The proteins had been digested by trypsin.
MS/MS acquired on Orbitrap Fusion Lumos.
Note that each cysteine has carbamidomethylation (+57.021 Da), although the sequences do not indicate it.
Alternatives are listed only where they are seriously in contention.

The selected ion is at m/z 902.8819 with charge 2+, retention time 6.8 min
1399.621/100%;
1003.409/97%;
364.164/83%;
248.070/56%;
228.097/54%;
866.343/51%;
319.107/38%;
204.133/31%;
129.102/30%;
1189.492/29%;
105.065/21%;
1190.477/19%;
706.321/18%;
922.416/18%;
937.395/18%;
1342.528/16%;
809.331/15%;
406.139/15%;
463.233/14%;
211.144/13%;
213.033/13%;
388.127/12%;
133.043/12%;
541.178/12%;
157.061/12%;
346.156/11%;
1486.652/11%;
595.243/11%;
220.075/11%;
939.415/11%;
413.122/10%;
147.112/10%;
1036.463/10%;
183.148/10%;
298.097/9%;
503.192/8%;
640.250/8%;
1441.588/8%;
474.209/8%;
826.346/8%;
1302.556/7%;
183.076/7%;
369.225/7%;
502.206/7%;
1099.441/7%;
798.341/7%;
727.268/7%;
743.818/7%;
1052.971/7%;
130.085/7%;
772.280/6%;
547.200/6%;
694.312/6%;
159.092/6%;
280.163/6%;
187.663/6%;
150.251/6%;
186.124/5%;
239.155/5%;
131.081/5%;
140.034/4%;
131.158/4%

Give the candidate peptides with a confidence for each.
SCASPLWHCDQVCGK
Confidence: confident
Other candidates: none close

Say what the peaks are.
147.112 y1
204.133 y2
364.164 y3
463.233 y4
706.321 y6
866.343 y7
1003.409 y8
502.206 y8^2
1189.492 y9
595.243 y9^2
1302.556 y10
1399.621 y11
1486.652 y12
743.818 y12^2
248.070 b2
319.107 b3
406.139 b4
503.192 b5
939.415 b8
1099.441 b9
1342.528 b11
1441.588 b12
129.102 y1-18
130.085 y1-17
186.124 y2-18
346.156 y3-18
388.127 b4-18
220.075 a2
183.148 internal PL-28
211.144 internal PL
298.097 internal HC
413.122 internal HCD
541.178 internal HCDQ
694.312 internal PLWHC
133.043 imm. C(cam)
159.092 imm. W

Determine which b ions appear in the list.
b2, b3, b4, b5, b8, b9, b11 and b12.

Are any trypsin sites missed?
Missed sites: 0.

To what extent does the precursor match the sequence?
That is an error of +0.1 ppm, since the calculated m/z is 902.8818.